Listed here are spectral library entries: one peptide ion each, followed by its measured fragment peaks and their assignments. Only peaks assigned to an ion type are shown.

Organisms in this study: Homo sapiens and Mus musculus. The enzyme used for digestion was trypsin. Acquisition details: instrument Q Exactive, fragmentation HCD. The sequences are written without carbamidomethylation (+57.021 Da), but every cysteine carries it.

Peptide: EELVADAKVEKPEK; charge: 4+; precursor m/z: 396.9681
129.102|100 (y1-H2O+)
130.087|18 (y1-NH3+)
147.113|22 (y1+)
187.108|8 (y3++)
231.095|9 (a2+)
241.082|18 (b2-H2O+)
258.144|10 (y2-H2O+)
310.187|13 (y8+++)
354.166|10 (b3-H2O+)
372.212|13 (y10+++)
373.209|35 (y3+)
429.259|15 (y7++)
464.777|46 (y8++)
501.299|15 (y4+)
513.285|9 (y9-H2O++)
522.291|44 (y9++)
548.803|8 (y10-H2O++)
557.809|80 (y10++)
607.346|13 (y11++)
630.344|17 (y5+)
729.415|37 (y6+)
Est. probability: 99%

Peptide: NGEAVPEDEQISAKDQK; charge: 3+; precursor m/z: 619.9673
129.103|26 (y1-H2O+)
130.086|4 (y1-NH3+)
144.077|6 (a2+)
147.113|7 (y1+)
155.045|5 (b2-NH3+)
172.072|23 (b2+)
187.072|6 (GE internal)
199.108|8 (PE-CO internal)
201.087|6 (EA internal)
227.103|10 (PE internal)
240.099|4 (EQ-H2O internal)
257.161|9 (y2-H2O+)
258.109|11 (EQ internal)
258.145|14 (y2-NH3+)
275.172|14 (y2+)
284.088|12 (b3-NH3+)
301.115|24 (b3+)
342.130|11 (PED internal)
354.142|5 (b4-H2O+)
355.124|15 (b4-NH3+)
372.151|17 (b4+)
390.198|8 (y3+)
453.209|3 (b5-H2O+)
454.194|3 (b5-NH3+)
518.296|5 (y4+)
581.294|5 (y10++)
589.333|5 (y5+)
645.813|3 (y11++)
676.364|23 (y6+)
685.336|10 (y12-H2O++)
685.831|10 (y12-NH3++)
694.339|100 (y12++)
712.312|6 (PEDEQI internal)
743.872|10 (y13++)
779.400|4 (y14++)
789.451|10 (y7+)
917.508|5 (y8+)
1046.553|5 (y9+)
1161.575|10 (y10+)
1290.615|4 (y11+)
1387.672|12 (y12+)
Est. probability: 99%